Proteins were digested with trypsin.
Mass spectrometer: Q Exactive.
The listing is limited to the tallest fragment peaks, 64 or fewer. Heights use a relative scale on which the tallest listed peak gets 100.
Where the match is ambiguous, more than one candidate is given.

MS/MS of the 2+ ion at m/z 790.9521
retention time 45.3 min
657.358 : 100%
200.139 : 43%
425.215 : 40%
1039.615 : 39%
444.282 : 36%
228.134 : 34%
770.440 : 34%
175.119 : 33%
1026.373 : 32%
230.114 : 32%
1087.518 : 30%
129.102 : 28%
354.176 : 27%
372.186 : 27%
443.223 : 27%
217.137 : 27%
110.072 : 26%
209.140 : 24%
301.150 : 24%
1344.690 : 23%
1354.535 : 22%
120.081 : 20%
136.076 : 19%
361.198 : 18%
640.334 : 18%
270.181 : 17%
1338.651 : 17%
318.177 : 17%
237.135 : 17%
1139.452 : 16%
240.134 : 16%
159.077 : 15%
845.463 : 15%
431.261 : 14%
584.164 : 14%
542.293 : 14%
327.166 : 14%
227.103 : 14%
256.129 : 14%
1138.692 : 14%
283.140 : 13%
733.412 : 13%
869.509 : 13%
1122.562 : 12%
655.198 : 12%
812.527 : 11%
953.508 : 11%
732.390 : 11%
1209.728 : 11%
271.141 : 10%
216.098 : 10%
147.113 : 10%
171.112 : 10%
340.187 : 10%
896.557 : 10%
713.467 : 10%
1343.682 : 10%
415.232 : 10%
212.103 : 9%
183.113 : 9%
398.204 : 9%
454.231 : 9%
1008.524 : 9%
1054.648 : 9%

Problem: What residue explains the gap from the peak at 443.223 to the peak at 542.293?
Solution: gap=99.070; residue=valine (V); residue mass=99.068

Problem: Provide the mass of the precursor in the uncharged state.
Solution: Using (m/z − 1.00728) × 2, the mass is 1579.890 Da.

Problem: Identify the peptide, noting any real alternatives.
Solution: TGAAAAVGLVLPELNGK
How sure: almost certain
Competing matches: none

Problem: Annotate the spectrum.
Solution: 147.113 (y1), 318.177 (y3), 431.261 (y4), 657.358 (y6), 770.440 (y7), 869.509 (y8), 1039.615 (y10), 1138.692 (y11), 1209.728 (y12), 159.077 (b2), 230.114 (b3), 301.150 (b4), 372.186 (b5), 443.223 (b6), 542.293 (b7), 129.102 (y1-18), 640.334 (y6-17), 212.103 (b3-18), 283.140 (b4-18), 354.176 (b5-18), 425.215 (b6-18), 415.232 (a6), 228.134 (int. AVG), 270.181 (int. VGL), 271.141 (int. GAAA), 340.187 (int. LPE), 454.231 (int. PELN)

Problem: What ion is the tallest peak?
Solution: That peak, m/z 657.358, is y6: the last 6 residues (PELNGK), charge 1+.

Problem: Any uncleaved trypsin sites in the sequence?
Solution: It has none.